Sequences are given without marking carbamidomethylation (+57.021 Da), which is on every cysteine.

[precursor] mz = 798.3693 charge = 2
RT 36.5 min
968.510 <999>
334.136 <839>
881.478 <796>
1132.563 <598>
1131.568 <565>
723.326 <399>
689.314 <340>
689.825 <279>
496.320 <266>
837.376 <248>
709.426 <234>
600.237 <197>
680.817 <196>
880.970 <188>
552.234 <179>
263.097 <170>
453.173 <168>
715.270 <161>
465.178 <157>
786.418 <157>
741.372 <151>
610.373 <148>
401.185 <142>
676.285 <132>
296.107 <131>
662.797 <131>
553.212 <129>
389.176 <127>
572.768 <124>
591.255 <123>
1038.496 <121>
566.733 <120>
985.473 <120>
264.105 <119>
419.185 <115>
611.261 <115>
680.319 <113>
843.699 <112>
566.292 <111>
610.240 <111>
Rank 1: AFDMYSGDVNHLVK 99%
Chemical formula: C71H106N18O22S
Mass error: -13.1 ppm
Intensity explained: 57%
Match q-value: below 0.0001
Neutral mass: 1594.724 Da
Residues whose order the peaks leave open: A1-F2, G7-D8, H11-K14
Peak identities: y4 (496.32); y5 (610.37); y6 (709.43); y8 (881.48); y9 (968.51); y10 (1131.57); y10++ (566.29); y12++ (689.31); b3 (334.14); b4 (465.18); b6 (715.27); y12-H2O++ (680.32); y12-NH3++ (680.82); y10 13C (1132.56)

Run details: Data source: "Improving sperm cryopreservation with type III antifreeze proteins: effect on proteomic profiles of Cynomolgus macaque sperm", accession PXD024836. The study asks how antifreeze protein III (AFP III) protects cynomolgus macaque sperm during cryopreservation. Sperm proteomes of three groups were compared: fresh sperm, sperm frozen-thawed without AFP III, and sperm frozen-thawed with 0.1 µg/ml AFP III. Sample details: organism: Macaca fascicularis; material: sperm. The proteins were cleaved with trypsin. The instrument used was timsTOF Pro.